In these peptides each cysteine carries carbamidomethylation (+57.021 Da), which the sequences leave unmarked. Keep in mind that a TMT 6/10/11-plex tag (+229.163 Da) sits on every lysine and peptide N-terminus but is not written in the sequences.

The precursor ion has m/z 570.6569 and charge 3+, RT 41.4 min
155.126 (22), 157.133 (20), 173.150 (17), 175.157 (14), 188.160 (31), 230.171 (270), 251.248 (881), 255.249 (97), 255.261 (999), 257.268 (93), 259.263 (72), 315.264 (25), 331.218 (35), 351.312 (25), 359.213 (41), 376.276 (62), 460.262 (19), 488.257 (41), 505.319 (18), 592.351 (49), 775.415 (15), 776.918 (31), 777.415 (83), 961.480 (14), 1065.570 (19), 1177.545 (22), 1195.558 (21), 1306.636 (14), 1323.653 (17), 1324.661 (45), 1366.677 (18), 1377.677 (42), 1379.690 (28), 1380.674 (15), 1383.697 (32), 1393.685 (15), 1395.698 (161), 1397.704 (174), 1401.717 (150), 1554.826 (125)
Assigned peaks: intact tag (230.171) | y1 (376.276) | y3 (592.351) | b2 (488.257) | b1 (359.213) | a1 (331.218) | a2 (460.262) | y2 (505.319)
Proposed sequence: EESKGESEK
Reliability: 90%
Modifications: only the fixed ones; Molecular formula: C64[13C]12H127N14[15N]3O26; Intensity explained: 14%; Bond coverage: 5 of 8; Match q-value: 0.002; Source protein: 14-3-3 protein epsilon (MGAL_10B038779, A0A8B6GKK5); Taxon: Mytilus galloprovincialis

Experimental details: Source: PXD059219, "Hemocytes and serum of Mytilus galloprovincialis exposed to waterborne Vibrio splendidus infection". The specimen is from Mytilus galloprovincialis. Experimental condition: run type: fraction series; material: hemocytes; tmt mix: 5 control and 5 Vibrio splendidus infected pools; fraction: high pH fraction 3. Enzyme: trypsin. The experiment used LTQ Orbitrap Elite as its mass spectrometer.